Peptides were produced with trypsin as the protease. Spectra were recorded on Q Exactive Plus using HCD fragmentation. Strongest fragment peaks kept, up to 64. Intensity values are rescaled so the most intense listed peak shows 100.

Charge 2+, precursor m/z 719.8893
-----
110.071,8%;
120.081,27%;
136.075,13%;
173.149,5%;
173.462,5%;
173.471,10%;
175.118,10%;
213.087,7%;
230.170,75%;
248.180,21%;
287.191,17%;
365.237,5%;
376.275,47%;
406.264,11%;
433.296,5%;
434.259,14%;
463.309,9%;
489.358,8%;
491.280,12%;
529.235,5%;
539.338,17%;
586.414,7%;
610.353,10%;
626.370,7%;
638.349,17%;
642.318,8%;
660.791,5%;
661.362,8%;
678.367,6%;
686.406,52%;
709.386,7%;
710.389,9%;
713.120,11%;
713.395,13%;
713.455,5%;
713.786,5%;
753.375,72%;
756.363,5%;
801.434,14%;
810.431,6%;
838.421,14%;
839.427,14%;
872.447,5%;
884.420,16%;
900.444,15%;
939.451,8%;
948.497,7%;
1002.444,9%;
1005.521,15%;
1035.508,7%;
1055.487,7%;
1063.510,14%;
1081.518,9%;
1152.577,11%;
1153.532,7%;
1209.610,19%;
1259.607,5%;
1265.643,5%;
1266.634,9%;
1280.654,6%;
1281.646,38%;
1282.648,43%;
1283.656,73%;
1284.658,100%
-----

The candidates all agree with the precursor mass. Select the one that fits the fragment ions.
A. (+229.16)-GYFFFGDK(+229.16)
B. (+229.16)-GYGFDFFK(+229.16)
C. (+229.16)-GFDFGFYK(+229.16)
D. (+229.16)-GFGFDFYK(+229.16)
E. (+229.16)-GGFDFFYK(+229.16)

D. The b and y ions that match come to 5 for A, 4 for B, 10 for C, 13 for D and 10 for E.

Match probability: 0.99
Fragment annotation: 376.275 y1, 539.338 y2, 686.406 y3, 801.434 y4, 948.497 y5, 1005.521 y6, 287.191 b1, 434.259 b2, 491.280 b3, 638.349 b4, 753.375 b5, 900.444 b6, 1063.510 b7, 406.264 a2, 610.353 a4, 872.447 a6, 1035.508 a7, 120.081 immonium F, 136.075 immonium Y, 230.170 intact tag